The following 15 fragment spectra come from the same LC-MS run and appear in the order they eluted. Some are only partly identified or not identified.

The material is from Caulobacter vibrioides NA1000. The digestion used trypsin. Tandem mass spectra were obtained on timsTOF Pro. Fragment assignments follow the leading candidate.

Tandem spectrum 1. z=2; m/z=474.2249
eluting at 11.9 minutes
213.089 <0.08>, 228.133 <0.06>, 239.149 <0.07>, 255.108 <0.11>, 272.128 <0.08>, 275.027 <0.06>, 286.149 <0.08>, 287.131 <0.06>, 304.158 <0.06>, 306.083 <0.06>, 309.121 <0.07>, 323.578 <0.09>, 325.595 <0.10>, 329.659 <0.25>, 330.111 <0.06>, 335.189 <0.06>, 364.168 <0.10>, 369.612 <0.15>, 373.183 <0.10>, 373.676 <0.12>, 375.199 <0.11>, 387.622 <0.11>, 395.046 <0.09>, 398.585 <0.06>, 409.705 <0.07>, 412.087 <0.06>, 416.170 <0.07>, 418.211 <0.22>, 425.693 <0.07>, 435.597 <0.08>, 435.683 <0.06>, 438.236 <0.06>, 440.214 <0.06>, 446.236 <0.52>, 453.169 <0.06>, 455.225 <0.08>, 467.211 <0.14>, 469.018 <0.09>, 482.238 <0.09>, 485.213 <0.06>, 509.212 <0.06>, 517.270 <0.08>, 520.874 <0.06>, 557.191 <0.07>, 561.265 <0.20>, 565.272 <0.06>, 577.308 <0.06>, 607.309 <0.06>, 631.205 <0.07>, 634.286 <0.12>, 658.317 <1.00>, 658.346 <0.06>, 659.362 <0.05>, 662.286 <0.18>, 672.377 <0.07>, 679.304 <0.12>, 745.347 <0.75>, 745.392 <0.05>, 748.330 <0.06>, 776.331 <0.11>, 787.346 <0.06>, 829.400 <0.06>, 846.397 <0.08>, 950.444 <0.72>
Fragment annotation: y2+ 304.158; y3+ 375.199; y4+ 446.236; y5+ 561.265; y6+ 658.317; y6++ 329.659; y7+ 745.347; y7++ 373.183; y8+ 846.397; y2-H2O+ 286.149; y2-NH3+ 287.131; y7-H2O++ 364.168; b3-H2O+ 272.128; internal-PD 213.089
Possible identities:
  TTSPDAAER (very high)
Mods: none; Residues whose order the peaks leave open: E8-R9

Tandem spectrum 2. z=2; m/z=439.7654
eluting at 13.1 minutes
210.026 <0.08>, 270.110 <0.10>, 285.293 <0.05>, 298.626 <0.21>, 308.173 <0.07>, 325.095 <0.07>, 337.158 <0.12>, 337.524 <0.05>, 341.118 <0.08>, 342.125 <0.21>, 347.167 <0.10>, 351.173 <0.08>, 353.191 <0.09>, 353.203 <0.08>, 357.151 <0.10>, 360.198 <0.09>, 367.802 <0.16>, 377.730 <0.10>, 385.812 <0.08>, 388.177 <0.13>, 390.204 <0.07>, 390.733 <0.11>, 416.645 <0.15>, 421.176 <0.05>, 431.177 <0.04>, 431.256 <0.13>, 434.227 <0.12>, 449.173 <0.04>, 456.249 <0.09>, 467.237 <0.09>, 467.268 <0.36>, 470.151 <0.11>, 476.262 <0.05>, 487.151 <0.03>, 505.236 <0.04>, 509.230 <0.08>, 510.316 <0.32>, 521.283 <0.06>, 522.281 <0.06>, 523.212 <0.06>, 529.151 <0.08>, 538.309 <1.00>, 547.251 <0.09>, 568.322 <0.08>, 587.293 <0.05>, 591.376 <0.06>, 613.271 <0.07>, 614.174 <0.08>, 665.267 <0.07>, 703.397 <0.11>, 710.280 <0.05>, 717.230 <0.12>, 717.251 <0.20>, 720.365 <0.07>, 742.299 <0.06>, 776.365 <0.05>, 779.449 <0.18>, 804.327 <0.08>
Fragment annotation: y7+ 779.449; b4+ 467.268; b5+ 538.309; b3-NH3+ 353.191; b5-NH3+ 521.283; a5+ 510.316; prec-NH3++ 431.256
Possible identities:
  VNRPAPPK (high)
Mods: none; Residues whose order the peaks leave open: N2-P4, P6-K8

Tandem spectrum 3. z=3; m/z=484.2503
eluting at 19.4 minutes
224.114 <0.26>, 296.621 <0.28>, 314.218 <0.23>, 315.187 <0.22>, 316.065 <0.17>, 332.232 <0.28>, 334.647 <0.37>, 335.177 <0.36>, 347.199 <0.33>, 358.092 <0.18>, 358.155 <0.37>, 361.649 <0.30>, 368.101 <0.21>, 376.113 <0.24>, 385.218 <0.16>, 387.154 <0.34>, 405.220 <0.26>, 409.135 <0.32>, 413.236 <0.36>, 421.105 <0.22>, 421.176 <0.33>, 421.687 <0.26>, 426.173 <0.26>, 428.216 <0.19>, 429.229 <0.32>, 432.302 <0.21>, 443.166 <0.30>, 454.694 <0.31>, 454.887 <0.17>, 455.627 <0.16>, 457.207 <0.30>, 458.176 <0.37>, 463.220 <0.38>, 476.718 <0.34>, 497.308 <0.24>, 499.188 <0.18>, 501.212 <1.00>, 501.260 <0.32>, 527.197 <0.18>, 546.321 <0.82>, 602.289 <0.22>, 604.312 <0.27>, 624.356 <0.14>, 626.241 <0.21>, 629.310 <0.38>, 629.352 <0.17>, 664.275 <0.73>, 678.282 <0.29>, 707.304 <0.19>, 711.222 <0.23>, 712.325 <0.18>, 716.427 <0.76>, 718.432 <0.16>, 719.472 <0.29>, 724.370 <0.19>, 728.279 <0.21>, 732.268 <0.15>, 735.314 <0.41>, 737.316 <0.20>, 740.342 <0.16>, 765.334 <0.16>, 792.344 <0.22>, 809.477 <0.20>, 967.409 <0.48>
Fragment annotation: y3+ 332.232; y5+ 546.321; y7+ 716.427; b4+ 501.212; b5+ 664.275; b6+ 735.314; b7+ 792.344; internal-YAGL 405.220
Possible identities:
  NRDDYAGLDVKGK (high)
Mods: none; Residues whose order the peaks leave open: N1-D4, D9-V10, K11-K13

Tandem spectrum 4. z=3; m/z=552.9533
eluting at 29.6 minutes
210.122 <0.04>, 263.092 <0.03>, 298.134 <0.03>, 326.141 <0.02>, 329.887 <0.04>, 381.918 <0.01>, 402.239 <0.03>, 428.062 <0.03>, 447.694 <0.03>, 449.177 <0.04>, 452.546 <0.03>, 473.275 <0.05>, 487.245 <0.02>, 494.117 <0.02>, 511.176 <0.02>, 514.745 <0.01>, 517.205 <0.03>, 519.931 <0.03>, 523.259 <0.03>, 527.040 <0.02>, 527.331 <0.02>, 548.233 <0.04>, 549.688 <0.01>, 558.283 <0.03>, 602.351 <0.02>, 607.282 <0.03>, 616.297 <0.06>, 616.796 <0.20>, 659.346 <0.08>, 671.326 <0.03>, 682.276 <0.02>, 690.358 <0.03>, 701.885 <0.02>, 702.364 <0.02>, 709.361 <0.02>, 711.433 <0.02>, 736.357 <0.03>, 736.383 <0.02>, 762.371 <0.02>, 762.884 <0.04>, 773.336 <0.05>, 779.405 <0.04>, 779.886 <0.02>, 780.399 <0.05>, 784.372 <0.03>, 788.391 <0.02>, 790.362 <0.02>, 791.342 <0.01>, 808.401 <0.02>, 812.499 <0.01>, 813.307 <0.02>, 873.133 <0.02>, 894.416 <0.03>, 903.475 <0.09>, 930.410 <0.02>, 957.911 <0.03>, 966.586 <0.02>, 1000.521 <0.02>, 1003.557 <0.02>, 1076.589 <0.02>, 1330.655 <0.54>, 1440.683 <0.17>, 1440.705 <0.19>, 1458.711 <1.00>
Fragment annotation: y3+ 402.239; y4+ 473.275; y6+ 659.346; y9++ 523.259; y10++ 616.297; y11+ 1330.655; y12+ 1458.711; y13++ 779.405; y13+++ 519.931; y9-NH3++ 514.745; y10-H2O++ 607.282; y12-H2O+ 1440.705
Possible identities:
  VVQVWRDDEGALNR (very high)
Mods: none; Residues whose order the peaks leave open: R6-D8, E9-G10, L12-R14

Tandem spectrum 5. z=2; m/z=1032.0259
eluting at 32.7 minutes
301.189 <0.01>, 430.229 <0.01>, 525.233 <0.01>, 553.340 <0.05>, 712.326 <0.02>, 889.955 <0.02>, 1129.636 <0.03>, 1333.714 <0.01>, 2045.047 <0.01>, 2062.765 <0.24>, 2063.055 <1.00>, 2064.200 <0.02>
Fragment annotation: y5+ 553.340; y10+ 1129.636; y12+ 1333.714; b6-NH3+ 525.233; b8-H2O+ 712.326; prec+ 2063.055
Possible identities:
  GLDGQASTGFPSTYKPLPAR (low)

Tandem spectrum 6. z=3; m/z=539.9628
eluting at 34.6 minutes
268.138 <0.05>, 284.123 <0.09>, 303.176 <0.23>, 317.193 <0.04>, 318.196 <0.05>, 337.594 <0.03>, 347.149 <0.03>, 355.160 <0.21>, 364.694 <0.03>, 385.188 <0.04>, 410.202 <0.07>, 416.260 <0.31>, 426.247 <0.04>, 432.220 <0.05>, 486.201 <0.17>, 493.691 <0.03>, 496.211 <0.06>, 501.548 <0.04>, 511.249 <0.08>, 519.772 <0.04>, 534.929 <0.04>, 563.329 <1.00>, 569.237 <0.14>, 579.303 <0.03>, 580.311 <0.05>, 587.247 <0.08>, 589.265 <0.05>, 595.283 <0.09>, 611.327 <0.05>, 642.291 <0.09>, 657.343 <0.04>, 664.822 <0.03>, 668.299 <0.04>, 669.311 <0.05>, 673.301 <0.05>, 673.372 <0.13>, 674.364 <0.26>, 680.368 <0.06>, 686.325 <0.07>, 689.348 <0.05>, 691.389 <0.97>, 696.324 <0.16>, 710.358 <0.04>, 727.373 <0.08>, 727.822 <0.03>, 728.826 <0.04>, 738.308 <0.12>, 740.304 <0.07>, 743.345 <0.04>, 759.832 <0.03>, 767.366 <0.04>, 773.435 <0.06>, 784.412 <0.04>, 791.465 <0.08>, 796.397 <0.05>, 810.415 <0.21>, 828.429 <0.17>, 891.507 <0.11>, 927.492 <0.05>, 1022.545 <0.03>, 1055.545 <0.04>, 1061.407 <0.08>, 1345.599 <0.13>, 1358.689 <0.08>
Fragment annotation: y2+ 303.176; y3+ 416.260; y4+ 563.329; y5+ 691.389; y7+ 891.507; y8+ 1022.545; b7+ 727.373; b8+ 828.429; b9+ 927.492; b10+ 1055.545; y5-NH3+ 674.364; y6-NH3+ 773.435; y12-H2O+ 1358.689; b6-NH3+ 579.303; b7-NH3+ 710.358; b8-H2O+ 810.415; b10-NH3++ 519.772; internal-PGE 284.123; internal-PGEA 355.160; internal-PGEAM 486.201; internal-PGEAMT 587.247
Possible identities:
  LKPGEAMTVQFIQR (very high)
Mods: none; Residues whose order the peaks leave open: L1-A6, Q13-R14

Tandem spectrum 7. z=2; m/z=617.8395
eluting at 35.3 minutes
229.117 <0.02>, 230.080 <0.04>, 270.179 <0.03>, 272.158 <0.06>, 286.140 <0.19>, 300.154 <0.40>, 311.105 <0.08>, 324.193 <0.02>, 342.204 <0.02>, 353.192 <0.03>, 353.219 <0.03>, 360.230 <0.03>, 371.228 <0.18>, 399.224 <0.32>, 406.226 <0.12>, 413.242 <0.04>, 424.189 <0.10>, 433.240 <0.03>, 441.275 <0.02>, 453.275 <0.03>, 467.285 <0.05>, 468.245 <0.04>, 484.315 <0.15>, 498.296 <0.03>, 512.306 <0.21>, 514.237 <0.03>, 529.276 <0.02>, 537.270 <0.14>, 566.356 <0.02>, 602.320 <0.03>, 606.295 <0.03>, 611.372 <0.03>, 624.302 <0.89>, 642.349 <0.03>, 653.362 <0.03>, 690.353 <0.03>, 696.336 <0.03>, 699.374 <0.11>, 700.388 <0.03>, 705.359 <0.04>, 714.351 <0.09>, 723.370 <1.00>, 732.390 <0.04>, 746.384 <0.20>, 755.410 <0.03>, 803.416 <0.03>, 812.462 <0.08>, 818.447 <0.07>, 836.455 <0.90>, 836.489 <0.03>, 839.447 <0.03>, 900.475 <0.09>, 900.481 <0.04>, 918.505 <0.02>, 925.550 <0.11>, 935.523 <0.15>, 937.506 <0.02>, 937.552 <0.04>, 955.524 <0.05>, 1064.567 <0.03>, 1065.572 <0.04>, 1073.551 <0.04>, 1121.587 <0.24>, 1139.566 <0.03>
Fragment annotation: y4+ 406.226; y5+ 537.270; y6+ 624.302; y7+ 723.370; y8+ 836.455; y9+ 935.523; y10+ 1064.567; y11+ 1121.587; b3+ 300.154; b4+ 399.224; b5+ 512.306; b6+ 611.372; y6-H2O+ 606.295; y7-H2O+ 705.359; y8-H2O+ 818.447; a3+ 272.158; a4+ 371.228; a5+ 484.315; internal-EV 229.117; internal-GEV 286.140; internal-EVL-H2O 324.193; internal-EVL 342.204
Possible identities:
  LGEVLVSMSATK (very high)
Mods: none; Residues whose order the peaks leave open: S9-K12

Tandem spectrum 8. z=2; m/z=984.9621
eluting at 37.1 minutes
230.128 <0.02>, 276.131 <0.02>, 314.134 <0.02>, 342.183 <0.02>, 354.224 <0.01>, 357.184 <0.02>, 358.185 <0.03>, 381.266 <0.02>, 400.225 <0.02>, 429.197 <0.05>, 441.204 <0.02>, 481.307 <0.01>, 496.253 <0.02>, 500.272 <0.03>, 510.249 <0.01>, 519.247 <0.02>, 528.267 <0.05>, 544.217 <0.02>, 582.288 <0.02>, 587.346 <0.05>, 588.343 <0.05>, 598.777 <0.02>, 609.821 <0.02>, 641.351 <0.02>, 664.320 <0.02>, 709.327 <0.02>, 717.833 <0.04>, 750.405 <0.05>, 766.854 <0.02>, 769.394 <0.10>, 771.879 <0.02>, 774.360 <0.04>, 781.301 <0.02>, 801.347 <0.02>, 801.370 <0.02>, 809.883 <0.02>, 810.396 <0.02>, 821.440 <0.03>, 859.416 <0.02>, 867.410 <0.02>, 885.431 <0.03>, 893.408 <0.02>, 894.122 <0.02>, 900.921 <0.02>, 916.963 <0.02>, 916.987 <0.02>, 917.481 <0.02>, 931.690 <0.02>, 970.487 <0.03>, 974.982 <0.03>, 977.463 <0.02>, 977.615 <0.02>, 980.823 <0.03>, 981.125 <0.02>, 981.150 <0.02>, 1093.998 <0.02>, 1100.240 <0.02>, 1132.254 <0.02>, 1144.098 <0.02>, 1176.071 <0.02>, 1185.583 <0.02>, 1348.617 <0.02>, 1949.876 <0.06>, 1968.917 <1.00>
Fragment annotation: y5+ 519.247; y7+ 769.394; b4+ 429.197; b5+ 528.267; b6+ 641.351; b5-H2O+ 510.249; b8-H2O+ 867.410; a5+ 500.272; prec+ 1968.917
Possible identities:
  ALEDVLDEDAEHLGASER (high)
Mods: none; Residues whose order the peaks leave open: A1-D4, D7-E11, H12-L13, G14-R18

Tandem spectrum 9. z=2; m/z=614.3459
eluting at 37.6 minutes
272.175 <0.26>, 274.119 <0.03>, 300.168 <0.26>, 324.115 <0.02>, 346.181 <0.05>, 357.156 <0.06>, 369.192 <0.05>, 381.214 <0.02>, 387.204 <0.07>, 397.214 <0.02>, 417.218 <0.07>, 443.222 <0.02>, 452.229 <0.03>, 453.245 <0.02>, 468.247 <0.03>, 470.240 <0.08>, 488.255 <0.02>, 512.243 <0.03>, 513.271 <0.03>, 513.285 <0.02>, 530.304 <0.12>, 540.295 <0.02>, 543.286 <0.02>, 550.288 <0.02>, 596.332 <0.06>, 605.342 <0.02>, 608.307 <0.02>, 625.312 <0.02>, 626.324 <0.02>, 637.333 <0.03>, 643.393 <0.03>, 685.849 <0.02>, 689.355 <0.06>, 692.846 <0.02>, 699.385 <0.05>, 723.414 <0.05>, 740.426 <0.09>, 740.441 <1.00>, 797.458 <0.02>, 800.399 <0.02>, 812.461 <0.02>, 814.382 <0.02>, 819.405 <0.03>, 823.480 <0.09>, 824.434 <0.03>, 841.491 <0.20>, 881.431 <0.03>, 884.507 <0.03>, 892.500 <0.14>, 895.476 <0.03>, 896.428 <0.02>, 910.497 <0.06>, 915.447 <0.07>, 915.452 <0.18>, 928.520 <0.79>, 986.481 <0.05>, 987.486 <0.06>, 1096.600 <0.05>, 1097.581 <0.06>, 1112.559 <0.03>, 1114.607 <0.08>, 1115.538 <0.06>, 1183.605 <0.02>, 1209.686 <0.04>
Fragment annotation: y3+ 346.181; y4+ 417.218; y5+ 530.304; y6+ 643.393; y7+ 740.441; y8+ 841.491; y9+ 928.520; y10+ 1114.607; b2+ 300.168; b3+ 387.204; b4+ 488.255; y5-NH3+ 513.271; y7-NH3+ 723.414; y8-H2O+ 823.480; y9-H2O+ 910.497; y10-H2O+ 1096.600; y10-NH3+ 1097.581; b3-H2O+ 369.192; b4-H2O+ 470.240; a2+ 272.175; prec-H2O++ 605.342; internal-WS 274.119
Possible identities:
  LWSTPILANGR (very high)
Mods: none; Residues whose order the peaks leave open: N9-R11

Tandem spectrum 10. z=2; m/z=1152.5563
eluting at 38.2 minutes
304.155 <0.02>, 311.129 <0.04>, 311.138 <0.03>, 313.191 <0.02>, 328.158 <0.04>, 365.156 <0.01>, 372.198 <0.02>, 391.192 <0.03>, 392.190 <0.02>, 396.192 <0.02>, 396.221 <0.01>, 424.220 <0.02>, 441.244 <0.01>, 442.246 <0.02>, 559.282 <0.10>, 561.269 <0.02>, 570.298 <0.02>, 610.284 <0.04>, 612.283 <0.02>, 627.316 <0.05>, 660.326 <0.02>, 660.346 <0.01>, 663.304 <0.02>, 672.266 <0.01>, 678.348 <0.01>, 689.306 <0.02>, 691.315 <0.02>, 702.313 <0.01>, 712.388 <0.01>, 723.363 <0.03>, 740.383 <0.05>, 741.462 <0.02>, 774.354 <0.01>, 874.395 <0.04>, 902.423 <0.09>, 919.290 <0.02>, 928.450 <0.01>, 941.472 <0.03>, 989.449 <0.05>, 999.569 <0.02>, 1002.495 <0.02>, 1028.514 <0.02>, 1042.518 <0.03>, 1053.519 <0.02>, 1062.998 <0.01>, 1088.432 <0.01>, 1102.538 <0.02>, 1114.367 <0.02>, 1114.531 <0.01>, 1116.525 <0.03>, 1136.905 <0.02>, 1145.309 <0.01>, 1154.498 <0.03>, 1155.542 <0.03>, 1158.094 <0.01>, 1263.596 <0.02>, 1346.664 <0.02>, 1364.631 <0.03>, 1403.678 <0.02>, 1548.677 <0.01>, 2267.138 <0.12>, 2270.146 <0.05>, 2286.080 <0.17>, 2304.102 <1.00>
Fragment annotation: y3+ 391.192; y5+ 559.282; y6+ 660.326; y8+ 902.423; y10+ 1116.525; y11+ 1263.596; y12+ 1364.631; b3+ 328.158; b4+ 441.244; b5+ 570.298; b6+ 627.316; b7+ 740.383; y14-NH3++ 774.354; b3-NH3+ 311.138; b4-NH3+ 424.220; b6-NH3+ 610.284; b7-NH3+ 723.363; prec+ 2304.102
Possible identities:
  QAQIEGIAETFDVQNTPASER (very high)
Mods: none; Residues whose order the peaks leave open: Q1-Q3, A8-E9, D12-V13, Q14-N15, P17-A18, S19-R21

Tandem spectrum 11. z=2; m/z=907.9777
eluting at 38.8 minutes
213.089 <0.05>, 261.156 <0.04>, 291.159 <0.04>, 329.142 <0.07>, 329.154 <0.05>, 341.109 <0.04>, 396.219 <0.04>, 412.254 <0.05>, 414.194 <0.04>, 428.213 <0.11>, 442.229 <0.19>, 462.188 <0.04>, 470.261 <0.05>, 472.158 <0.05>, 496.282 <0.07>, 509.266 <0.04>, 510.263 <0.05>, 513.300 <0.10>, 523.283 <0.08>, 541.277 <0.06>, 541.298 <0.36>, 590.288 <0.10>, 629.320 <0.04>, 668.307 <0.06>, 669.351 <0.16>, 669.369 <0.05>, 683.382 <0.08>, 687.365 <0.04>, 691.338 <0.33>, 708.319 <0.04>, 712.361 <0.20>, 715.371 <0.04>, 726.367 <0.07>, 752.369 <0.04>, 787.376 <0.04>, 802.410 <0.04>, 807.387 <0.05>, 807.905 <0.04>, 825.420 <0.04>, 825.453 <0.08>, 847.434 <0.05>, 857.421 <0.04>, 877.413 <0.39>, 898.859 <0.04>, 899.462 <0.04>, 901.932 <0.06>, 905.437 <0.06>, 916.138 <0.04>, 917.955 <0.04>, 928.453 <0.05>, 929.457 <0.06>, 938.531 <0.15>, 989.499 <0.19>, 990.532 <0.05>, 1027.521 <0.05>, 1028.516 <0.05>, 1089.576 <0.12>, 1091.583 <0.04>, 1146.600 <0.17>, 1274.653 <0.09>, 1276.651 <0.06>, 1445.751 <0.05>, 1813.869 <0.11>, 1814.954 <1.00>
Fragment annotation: y6+ 590.288; y7+ 691.338; y8+ 877.413; y10+ 1089.576; y11+ 1146.600; y12+ 1274.653; y13++ 687.365; b5+ 442.229; b6+ 541.298; b7+ 669.351; b8+ 726.367; b9+ 825.453; b10+ 938.531; y12-NH3++ 629.320; b6-H2O+ 523.283; a6+ 513.300; prec-NH3++ 899.462
Possible identities:
  AAIDAVQGVLWTNNASGK (high)
Mods: none; Residues whose order the peaks leave open: A1-A5, N13-K18

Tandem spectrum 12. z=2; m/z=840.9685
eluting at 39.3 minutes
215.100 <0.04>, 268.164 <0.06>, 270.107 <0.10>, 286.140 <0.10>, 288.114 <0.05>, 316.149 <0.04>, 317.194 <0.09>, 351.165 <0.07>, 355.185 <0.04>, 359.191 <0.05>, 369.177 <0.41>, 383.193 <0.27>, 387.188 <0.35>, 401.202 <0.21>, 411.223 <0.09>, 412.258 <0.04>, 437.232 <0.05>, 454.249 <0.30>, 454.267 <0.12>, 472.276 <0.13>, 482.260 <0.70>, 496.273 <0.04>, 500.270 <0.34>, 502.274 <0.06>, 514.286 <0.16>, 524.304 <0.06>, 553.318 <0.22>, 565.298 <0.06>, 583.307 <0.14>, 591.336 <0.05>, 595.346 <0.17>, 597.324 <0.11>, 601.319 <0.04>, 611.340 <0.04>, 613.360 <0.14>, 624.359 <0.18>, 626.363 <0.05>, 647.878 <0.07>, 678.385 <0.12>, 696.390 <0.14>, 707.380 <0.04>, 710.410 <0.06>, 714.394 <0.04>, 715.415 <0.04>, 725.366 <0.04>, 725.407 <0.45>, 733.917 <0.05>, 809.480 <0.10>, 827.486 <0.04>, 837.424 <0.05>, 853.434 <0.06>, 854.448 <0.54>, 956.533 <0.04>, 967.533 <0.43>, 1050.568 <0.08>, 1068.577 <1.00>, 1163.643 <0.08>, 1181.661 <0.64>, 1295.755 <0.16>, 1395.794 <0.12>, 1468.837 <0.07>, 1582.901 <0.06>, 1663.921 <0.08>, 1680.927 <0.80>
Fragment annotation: y3+ 317.194; y4+ 454.249; y5+ 553.318; y6+ 624.359; y7+ 725.407; y8+ 854.448; y9+ 967.533; y10+ 1068.577; y11+ 1181.661; y11++ 591.336; y12++ 647.878; y13+ 1395.794; y14++ 733.917; b2+ 215.100; b3+ 286.140; b4+ 387.188; b5+ 500.270; b6+ 613.360; b7+ 714.394; b8+ 827.486; b9+ 956.533; y8-NH3+ 837.424; y10-H2O+ 1050.568; y11-H2O+ 1163.643; b4-H2O+ 369.177; b5-H2O+ 482.260; b6-H2O+ 595.346; b7-H2O+ 696.390; b8-H2O+ 809.480; a4+ 359.191; a5+ 472.276; prec+ 1680.927; internal-DATI 401.202
Possible identities:
  VDATIITLETAVHAAR (very high)
Mods: none; Residues whose order the peaks leave open: V1-D2, A14-R16

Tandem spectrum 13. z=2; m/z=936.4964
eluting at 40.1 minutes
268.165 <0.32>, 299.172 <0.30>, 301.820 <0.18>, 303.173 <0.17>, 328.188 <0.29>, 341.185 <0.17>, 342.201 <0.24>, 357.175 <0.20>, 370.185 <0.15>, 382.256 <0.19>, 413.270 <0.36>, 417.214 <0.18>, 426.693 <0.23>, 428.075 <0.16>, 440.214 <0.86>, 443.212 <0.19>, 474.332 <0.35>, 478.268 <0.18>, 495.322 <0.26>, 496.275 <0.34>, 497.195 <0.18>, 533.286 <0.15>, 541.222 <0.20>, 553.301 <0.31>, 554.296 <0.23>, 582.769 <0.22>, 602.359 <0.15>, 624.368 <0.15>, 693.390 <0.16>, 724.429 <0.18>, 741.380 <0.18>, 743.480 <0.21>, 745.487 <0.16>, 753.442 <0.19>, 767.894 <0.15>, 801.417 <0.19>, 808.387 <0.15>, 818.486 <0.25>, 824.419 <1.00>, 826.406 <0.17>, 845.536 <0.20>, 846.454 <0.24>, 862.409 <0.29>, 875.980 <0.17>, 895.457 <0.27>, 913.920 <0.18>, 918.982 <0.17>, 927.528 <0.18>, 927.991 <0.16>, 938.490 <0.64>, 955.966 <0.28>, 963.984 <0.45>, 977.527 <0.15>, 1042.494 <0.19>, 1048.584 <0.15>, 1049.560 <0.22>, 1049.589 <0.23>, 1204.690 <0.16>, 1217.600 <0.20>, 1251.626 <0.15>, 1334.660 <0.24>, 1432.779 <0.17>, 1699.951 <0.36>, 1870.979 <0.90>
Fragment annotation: y4+ 474.332; y10+ 1048.584; y14+ 1432.779; y17+ 1699.951; b5+ 440.214; b6+ 553.301; b9+ 824.419; b10+ 895.457; b11+ 1042.494; b15-CH4SO+ 1334.660; prec-NH3++ 927.991; internal-PVA 268.165
Possible identities:
  GDPVAIDGVAM[Oxidation]SPATLLTK (high)
Mods: oxidation on M11; Residues whose order the peaks leave open: G1-D2, P3-A5, D7-V9, S12-T15, L16-K19

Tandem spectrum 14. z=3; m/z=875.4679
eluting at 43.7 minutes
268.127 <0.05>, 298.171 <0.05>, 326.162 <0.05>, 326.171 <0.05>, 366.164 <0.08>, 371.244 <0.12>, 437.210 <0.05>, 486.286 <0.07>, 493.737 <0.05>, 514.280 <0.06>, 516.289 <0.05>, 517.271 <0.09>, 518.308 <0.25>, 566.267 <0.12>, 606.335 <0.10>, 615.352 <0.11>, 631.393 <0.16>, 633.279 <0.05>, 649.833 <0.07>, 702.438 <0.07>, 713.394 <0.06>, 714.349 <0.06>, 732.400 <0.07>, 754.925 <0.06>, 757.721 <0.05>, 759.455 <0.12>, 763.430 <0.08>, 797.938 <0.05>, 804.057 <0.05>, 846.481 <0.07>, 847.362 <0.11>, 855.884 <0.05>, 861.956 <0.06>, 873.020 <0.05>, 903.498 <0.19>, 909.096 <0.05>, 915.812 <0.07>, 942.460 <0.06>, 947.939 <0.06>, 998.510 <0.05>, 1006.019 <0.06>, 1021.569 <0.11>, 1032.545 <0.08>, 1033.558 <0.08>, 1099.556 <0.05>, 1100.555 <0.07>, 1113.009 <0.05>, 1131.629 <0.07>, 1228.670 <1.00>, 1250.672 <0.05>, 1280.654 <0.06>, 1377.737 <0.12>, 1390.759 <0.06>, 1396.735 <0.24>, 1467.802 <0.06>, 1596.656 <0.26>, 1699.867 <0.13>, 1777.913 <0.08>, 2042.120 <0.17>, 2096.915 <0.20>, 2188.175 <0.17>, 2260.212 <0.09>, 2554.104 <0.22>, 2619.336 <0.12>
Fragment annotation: y3+ 371.244; y4+ 518.308; y5+ 631.393; y6+ 702.438; y7+ 759.455; y8+ 846.481; y9+ 903.498; y10+ 1032.545; y11+ 1131.629; y12+ 1228.670; y15++ 763.430; y21+ 2188.175; b3+ 366.164; b4+ 437.210; b9++ 493.737; b10+ 1099.556; b13+ 1396.735; y12-NH3++ 606.335; b5-H2O+ 566.267; internal-PVE 326.171; internal-PPHAI 516.289; y10+ isotope 1033.558
Possible identities:
  TTYAFPPHAIPTVPVEGSGALFPVR (very high)
Mods: none; Residues whose order the peaks leave open: T1-Y3, F5-A9, P11-V13, P23-R25

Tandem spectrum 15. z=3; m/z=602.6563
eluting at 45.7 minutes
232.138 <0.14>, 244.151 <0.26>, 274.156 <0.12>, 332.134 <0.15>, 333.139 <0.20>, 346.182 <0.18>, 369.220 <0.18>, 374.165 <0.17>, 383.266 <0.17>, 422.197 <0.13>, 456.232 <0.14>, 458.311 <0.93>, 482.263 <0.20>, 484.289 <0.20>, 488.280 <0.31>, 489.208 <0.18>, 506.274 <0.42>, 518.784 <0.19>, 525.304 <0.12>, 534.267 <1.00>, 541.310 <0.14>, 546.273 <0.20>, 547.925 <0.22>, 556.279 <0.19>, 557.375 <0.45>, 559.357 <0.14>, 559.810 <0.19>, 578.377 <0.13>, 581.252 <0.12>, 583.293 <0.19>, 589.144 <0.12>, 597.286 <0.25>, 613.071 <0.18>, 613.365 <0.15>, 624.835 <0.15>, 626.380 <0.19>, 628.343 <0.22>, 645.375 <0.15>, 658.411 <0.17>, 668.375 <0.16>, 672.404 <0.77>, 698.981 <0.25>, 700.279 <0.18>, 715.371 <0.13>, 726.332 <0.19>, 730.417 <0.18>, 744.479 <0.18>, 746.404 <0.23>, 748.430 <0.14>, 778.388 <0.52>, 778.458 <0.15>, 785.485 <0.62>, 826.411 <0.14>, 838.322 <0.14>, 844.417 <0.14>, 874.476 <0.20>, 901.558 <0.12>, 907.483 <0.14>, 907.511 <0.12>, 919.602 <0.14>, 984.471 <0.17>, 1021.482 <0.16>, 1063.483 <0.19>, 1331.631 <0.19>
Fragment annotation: y2+ 232.138; y4+ 458.311; y5+ 557.375; y6+ 672.404; y7+ 785.485; b5+ 534.267; b7+ 778.388; b9+ 1021.482; y9-NH3++ 506.274; y11-NH3++ 628.343; b3-H2O+ 332.134; b12-NH3+ 1331.631; internal-VLLG 383.266
Possible identities:
  HPDAIPFENLDVLLGR (high)
Mods: none; Residues whose order the peaks leave open: H1-I5, P6-F7, E8-N9, G15-R16